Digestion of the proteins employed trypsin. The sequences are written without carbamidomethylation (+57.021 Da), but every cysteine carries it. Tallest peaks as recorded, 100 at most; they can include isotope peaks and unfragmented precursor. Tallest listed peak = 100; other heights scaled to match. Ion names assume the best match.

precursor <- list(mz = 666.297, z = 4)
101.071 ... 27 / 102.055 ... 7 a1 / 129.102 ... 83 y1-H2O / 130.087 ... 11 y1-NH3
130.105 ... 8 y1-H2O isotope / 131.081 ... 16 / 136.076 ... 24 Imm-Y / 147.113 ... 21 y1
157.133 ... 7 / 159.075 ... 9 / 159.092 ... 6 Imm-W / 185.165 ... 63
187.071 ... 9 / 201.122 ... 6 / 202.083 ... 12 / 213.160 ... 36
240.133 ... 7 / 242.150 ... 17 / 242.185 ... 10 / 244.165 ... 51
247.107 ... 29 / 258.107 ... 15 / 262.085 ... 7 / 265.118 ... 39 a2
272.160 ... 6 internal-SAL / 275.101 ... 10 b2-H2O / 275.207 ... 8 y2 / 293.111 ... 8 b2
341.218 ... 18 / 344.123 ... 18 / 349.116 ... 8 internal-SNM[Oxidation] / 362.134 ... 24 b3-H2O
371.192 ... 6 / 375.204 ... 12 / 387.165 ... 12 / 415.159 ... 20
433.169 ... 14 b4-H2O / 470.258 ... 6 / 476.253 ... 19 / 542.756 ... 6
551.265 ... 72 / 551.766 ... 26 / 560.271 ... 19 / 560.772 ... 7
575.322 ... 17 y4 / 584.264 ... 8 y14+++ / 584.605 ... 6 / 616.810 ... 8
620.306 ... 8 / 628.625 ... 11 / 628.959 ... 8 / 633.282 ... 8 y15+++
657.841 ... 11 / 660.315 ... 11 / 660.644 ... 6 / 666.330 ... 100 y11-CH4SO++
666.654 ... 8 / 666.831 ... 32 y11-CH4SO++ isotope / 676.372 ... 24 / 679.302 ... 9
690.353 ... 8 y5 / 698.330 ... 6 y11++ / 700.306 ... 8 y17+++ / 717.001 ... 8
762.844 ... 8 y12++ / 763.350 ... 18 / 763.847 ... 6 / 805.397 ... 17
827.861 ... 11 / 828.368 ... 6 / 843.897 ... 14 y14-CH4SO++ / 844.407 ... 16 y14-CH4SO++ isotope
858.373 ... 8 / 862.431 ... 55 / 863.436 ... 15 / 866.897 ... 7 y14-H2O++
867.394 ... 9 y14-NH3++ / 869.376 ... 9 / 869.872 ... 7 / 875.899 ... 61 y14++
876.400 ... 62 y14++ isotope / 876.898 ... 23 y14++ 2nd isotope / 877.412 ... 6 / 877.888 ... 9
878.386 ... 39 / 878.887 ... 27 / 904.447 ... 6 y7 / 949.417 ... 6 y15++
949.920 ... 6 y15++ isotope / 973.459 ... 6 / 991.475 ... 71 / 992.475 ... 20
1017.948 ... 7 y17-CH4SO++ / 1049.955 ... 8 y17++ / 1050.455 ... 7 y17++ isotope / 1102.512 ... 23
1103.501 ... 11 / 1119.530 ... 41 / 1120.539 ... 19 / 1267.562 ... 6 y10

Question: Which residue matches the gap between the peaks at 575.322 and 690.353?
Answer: The separation is 115.031, consistent with aspartate (D) at residue mass 115.027.

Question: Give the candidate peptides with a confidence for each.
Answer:
#1 EYSALSNM[Oxidation]PEEKSEM[Oxidation]VDDNWKK (confidence 0.99)

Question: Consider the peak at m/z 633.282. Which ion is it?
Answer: At m/z 633.282: y15+++, corresponding to the last 15 residues (MPEEKSEMVDDNWKK), charge 3+.

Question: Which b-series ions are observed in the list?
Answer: b2.

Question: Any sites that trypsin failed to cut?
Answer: 2 (after K12 and K21).

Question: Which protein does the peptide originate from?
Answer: Glutamyl aminopeptidase (Enpep, P16406), residues 244 to 265.